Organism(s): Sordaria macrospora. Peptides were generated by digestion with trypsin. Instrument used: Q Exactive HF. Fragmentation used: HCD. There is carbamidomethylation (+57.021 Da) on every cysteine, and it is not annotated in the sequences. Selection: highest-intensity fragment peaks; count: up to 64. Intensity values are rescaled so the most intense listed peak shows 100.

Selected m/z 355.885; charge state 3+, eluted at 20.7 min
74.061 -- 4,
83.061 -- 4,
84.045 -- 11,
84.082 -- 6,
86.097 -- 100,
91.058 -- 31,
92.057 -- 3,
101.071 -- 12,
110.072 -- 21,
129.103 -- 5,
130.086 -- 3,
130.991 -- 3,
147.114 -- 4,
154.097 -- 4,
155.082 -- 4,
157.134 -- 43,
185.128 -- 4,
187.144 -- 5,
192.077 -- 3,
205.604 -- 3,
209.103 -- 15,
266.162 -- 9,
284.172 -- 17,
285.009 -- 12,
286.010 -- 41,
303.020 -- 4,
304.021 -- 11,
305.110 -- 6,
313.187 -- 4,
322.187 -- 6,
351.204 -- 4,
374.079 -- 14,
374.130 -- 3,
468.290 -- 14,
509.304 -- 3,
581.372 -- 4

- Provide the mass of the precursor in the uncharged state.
  1064.633 Da [(m/z − 1.00728) × 3].

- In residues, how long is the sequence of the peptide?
  10 residues long.

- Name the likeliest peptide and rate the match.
  ALQATILAHK
Assignment confidence: 0.99

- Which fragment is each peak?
  147.114 y1; 74.061 y1++; 284.172 y2; 468.290 y4; 581.372 y5; 185.128 b2; 313.187 b3; 129.103 y1-H2O; 130.086 y1-NH3; 266.162 y2-H2O; 157.134 a2; 209.103 int(AH); 322.187 int(LAH); 84.045 Imm-Q-NH3; 84.082 Imm-K-NH3; 86.097 Imm-L/I; 101.071 Imm-Q; 110.072 Imm-H